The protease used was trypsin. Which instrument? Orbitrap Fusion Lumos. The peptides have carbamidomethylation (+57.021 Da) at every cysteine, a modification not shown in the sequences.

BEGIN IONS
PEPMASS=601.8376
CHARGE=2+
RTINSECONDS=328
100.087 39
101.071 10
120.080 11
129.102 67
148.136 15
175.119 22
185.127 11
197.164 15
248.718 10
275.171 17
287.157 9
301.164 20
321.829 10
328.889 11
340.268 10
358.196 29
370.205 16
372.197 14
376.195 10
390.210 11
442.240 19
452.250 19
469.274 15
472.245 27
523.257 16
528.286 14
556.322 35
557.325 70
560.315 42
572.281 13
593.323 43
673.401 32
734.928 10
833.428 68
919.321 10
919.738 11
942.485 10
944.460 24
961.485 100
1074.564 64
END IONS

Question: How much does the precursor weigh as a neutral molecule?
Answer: It is 1201.661 Da, since (m/z − 1.00728) × 2 gives that value.

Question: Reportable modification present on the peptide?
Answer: No, none to report.

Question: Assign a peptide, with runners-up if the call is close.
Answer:
#1 KLQCLGLQSR - 99%

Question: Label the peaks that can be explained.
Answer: y8 = 961.485 | y7 = 833.428 | y9 = 1074.564 | precursor-NH3²⁺ = 593.323 | y5 = 560.315 | y6 = 673.401 | y8-H2O²⁺ = 472.245 | y8-NH3 = 944.460 | y1 = 175.119 | y3-H2O = 372.197 | y3 = 390.210 | imm Q = 101.071

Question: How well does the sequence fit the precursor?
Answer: The m/z should be 601.8373 in theory, so the error is +0.4 ppm.

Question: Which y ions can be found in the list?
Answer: y1, y3, y5, y6, y7, y8 and y9.

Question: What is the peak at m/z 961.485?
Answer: Assignment for m/z 961.485: y8, i.e. the last 8 residues (QCLGLQSR), charge 1+.

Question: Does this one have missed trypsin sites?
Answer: Yes, 1: after K1.